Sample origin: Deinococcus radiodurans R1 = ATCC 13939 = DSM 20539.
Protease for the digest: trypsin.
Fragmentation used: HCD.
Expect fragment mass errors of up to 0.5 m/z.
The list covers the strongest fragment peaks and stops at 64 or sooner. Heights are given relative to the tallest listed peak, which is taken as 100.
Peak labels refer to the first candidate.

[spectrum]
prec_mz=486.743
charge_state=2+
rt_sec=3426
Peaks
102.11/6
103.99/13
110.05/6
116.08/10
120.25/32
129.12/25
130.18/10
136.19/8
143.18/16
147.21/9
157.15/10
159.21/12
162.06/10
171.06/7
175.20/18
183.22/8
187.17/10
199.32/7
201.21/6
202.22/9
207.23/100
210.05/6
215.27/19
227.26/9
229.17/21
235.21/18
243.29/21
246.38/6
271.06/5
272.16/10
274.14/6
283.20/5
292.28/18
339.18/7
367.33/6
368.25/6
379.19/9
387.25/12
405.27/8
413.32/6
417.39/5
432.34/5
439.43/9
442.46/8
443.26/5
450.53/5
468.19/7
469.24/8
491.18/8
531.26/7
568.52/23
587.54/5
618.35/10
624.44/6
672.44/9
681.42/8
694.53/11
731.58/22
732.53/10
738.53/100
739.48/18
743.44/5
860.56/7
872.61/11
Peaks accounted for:
imm(F) 120.25
imm(Y) 136.19
y1-H2O 157.15
y1 175.20
a2 207.23
b2 235.21
b3 292.28
b4-H2O 387.25
b4 405.27
y3 439.43
y4 568.52
y5 681.42
y6 738.53
y6 M+1 739.48
Possible peptides:
1. SFGLETYR (99%)
Mods: none
Formula: C44H65N11O14
Backbone bonds with an ion: 5 of 7
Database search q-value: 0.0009
Taxon: Deinococcus radiodurans
Precursor neutral mass: 971.471 Da
Residues the ladder does not order: S1-F2, T6-Y7